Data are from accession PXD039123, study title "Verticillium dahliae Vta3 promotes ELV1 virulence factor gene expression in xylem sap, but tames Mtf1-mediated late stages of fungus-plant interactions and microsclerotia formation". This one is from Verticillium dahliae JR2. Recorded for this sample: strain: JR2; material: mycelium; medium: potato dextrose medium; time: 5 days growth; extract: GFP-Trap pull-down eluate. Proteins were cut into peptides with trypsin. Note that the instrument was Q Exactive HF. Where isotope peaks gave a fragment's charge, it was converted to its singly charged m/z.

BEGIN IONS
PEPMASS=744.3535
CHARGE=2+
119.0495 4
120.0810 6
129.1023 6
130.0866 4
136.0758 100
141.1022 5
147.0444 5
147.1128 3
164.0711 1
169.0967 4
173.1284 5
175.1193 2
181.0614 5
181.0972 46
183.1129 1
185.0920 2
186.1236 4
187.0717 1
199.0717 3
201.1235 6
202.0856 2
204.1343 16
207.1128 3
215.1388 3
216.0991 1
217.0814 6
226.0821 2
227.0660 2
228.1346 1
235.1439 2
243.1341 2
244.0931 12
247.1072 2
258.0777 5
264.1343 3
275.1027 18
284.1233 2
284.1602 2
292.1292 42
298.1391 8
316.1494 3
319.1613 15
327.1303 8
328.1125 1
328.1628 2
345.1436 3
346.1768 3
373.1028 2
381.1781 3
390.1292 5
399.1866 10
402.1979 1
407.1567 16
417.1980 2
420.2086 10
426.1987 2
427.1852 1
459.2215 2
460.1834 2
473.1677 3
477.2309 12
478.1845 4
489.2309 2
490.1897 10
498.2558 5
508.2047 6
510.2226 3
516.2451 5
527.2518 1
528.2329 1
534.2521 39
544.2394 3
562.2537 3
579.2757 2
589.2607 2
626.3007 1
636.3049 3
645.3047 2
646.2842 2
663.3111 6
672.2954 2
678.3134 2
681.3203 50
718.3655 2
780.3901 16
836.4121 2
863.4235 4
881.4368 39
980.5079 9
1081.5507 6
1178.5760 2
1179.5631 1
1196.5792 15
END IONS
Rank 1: YQDTVTVFGGTD(+57.02)K (0.60) or YQDTVTVFGGTDK(+57.02) (0.10) or anything else (0.30)
The doubt is over which residue is modified.
Annotation, assuming the first: 136.08 = immonium Y, 681.32 = y_6+, 292.13 = b_2+, 534.25 = y_5+, 881.44 = y_8+, 275.10 = b_2-NH3+, 407.16 = b_3+, 780.39 = y_7+, 1196.58 = y_11+, 319.16 = y_2+, 244.09 = internal-QD, 477.23 = y_4+, 490.19 = b_4-H2O+, 420.21 = y_3+, 980.51 = y_9+, 298.14 = internal-DTV-H2O, 327.13 = internal-QDT-H2O, 129.10 = y_1-H2O+, 1081.55 = y_10+, 663.31 = y_6-H2O+, 201.12 = internal-TV, 217.08 = internal-DT, 120.08 = immonium F, 508.20 = b_4+, 390.13 = b_3-NH3+, 173.13 = internal-TV-CO, 516.25 = y_5-H2O+, 130.09 = y_1-NH3+, 863.42 = y_8-H2O+, 316.15 = internal-DTV, 345.14 = internal-QDT, 199.07 = internal-DT-H2O, 264.13 = a_2+, 147.11 = y_1+, 417.20 = internal-DTVT, 459.22 = y_4-H2O+, 589.26 = b_5-H2O+, 1178.58 = y_11-H2O+, 183.11 = internal-TV-H2O, 216.10 = internal-GGT, 1179.56 = y_11-NH3+, 402.20 = y_3-H2O+